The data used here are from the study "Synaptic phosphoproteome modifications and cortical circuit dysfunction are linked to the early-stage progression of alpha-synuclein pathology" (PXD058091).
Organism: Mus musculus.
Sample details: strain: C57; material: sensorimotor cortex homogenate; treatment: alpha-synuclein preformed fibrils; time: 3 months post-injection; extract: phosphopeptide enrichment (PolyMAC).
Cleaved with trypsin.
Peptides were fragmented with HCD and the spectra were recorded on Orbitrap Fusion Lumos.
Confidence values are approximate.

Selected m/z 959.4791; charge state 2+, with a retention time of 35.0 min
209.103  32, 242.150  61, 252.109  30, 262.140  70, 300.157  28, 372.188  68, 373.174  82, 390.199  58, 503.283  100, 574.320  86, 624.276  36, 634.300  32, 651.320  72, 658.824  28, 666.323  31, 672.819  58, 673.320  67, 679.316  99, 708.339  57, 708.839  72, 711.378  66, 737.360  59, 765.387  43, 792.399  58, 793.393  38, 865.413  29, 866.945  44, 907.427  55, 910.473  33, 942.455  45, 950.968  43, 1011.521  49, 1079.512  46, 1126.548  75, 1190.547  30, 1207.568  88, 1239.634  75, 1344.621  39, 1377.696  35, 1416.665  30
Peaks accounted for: 209.10 HA internal, 242.15 LQ internal, 252.11 NH internal, 262.14 y(2), 300.16 b(3), 372.19 y(3)-H2O, 373.17 y(3)-NH3, 390.20 y(3), 503.28 y(4), 574.32 y(5), 651.32 a(6), 672.82 b(12)++, 673.32 b(12)++ isotope, 679.32 b(6), 708.34 b(13)++, 708.84 b(13)++ isotope, 711.38 y(6), 737.36 y(13)-NH3++, 792.40 b(7), 907.43 b(8), 910.47 y(8), 950.97 parent-NH3++, 1011.52 y(9), 1079.51 b(10), 1126.55 y(10), 1190.55 b(11)-NH3, 1207.57 b(11), 1239.63 y(11), 1344.62 b(12)
Candidates, best first:
1. ADLQNHLDTAQHALQDK, probability 99%
Mods: none
Molecular formula: C80H128N26O29
Error: +5.0 ppm
Matched intensity: 82%
Bond coverage: 11 of 16
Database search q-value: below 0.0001
From protein: Early endosome antigen 1 (Eea1, Q8BL66)
Observed mass: 1916.944 Da